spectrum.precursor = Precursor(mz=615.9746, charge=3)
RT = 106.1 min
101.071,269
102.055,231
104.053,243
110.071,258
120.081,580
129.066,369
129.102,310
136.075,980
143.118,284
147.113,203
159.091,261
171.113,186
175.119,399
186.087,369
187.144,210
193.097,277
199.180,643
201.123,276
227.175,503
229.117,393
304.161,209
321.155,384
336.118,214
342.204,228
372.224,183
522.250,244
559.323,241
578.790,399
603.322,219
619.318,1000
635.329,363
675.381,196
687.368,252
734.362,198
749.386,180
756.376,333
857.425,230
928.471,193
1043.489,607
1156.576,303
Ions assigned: 175.119: y1 +R, 304.161: y2 +E, 619.318: y5 +PFA, 756.376: y6 +H, 857.425: y7 +T, 928.471: y8 +A, 1043.489: y9 +D, 522.250: y9++, 1156.576: y10 +I, 578.790: y10++, 635.329: y11++ +L, 749.386: y13++ +DL, 129.066: b2 +AG, 186.087: b3 +G, 101.071: a2, 199.180: LL-CO internal, 201.123: DL-CO internal, 227.175: LL internal, 229.117: DL internal, 336.118: GYD internal, 342.204: DLL internal, 102.055: imm(E), 110.071: imm(H), 120.081: imm(F), 136.075: imm(Y)
Interpretation: AGGYDLLIDATHPFAER (0.99)
PTMs: none
Monoisotopic mass: 1844.9057 Da
Precursor mass error: -2.0 ppm
Explained intensity: 73%
Cleavages seen: 12 of 16
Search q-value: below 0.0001
Measured neutral mass: 1844.902 Da
Residues the ladder does not order: A1-G2, D5-L6, P13-A15

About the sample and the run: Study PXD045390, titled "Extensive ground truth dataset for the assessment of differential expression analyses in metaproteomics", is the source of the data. Digested with trypsin. Peptides were fragmented with HCD and the spectra were recorded on Orbitrap Exploris 480.